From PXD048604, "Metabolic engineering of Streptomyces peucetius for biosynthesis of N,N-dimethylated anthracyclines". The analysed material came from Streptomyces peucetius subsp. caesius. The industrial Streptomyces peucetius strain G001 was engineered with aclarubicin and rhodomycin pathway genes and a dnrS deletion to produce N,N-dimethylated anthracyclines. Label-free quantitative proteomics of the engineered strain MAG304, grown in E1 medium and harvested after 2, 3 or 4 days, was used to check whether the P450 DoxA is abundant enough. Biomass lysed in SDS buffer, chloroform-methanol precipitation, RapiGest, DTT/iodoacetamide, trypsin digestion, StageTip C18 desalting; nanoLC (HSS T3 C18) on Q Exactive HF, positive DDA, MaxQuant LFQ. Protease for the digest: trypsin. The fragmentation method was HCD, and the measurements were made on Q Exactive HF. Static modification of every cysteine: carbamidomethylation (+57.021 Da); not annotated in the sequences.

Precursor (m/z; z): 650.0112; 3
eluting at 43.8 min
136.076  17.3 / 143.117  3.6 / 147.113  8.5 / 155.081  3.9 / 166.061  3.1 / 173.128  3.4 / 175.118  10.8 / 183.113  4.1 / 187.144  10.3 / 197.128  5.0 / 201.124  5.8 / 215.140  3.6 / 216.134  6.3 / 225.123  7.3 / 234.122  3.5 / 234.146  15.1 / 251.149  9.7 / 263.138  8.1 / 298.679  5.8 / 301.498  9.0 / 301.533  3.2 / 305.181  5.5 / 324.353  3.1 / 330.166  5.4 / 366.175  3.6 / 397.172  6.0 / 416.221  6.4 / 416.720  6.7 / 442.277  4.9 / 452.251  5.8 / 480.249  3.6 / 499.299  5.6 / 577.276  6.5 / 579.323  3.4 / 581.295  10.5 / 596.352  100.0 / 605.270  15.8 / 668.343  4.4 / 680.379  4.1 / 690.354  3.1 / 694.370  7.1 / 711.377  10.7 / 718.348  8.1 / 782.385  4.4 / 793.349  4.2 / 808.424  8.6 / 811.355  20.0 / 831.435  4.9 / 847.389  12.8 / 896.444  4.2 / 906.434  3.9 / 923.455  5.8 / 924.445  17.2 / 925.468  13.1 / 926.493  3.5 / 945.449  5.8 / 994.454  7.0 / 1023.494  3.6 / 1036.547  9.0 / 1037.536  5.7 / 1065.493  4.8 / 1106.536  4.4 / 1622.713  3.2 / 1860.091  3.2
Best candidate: IHDTATDGLVTLDPGPVAR, confident
Precursor mass error: +2.9 ppm; Share of listed intensity explained: 49%; Bonds covered: 9 of 18; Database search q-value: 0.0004; Source protein: L-cysteine:1D-myo-inositol 2-amino-2-deoxy-alpha-D-glucopyranoside ligase (mshC, A0ABY6I669); Taxon: Streptomyces peucetius; Measured neutral mass: 1947.012 Da; Stretches of unproven order: I1-H2, T4-G8, V10-L12, P16-A18
What each peak is:
136.076  17.3 (n/a) / 143.117  3.6 (n/a) / 147.113  8.5 (n/a) / 155.081  3.9 (int PG) / 166.061  3.1 (n/a) / 173.128  3.4 (int VT-CO) / 175.118  10.8 (y1+) / 183.113  4.1 (int VT-H2O) / 187.144  10.3 (int TL-CO) / 197.128  5.0 (int PV) / 201.124  5.8 (int VT) / 215.140  3.6 (int TL) / 216.134  6.3 (n/a) / 225.123  7.3 (n/a) / 234.122  3.5 (n/a) / 234.146  15.1 (n/a) / 251.149  9.7 (b2+) / 263.138  8.1 (n/a) / 298.679  5.8 (y6++) / 301.498  9.0 (n/a) / 301.533  3.2 (n/a) / 305.181  5.5 (n/a) / 324.353  3.1 (n/a) / 330.166  5.4 (int TLD) / 366.175  3.6 (b3+) / 397.172  6.0 (b8-H2O++) / 416.221  6.4 (n/a) / 416.720  6.7 (n/a) / 442.277  4.9 (y4+) / 452.251  5.8 (n/a) / 480.249  3.6 (n/a) / 499.299  5.6 (y5+) / 577.276  6.5 (n/a) / 579.323  3.4 (y6-NH3+) / 581.295  10.5 (n/a) / 596.352  100.0 (y6+) / 605.270  15.8 (n/a) / 668.343  4.4 (n/a) / 680.379  4.1 (n/a) / 690.354  3.1 (n/a) / 694.370  7.1 (n/a) / 711.377  10.7 (y7+) / 718.348  8.1 (n/a) / 782.385  4.4 (n/a) / 793.349  4.2 (b8-H2O+) / 808.424  8.6 (n/a) / 811.355  20.0 (b8+) / 831.435  4.9 (n/a) / 847.389  12.8 (n/a) / 896.444  4.2 (a9+) / 906.434  3.9 (b9-H2O+) / 923.455  5.8 (n/a) / 924.445  17.2 (b9+) / 925.468  13.1 (n/a) / 926.493  3.5 (n/a) / 945.449  5.8 (n/a) / 994.454  7.0 (n/a) / 1023.494  3.6 (n/a) / 1036.547  9.0 (n/a) / 1037.536  5.7 (n/a) / 1065.493  4.8 (n/a) / 1106.536  4.4 (b11-H2O+) / 1622.713  3.2 (n/a) / 1860.091  3.2 (n/a)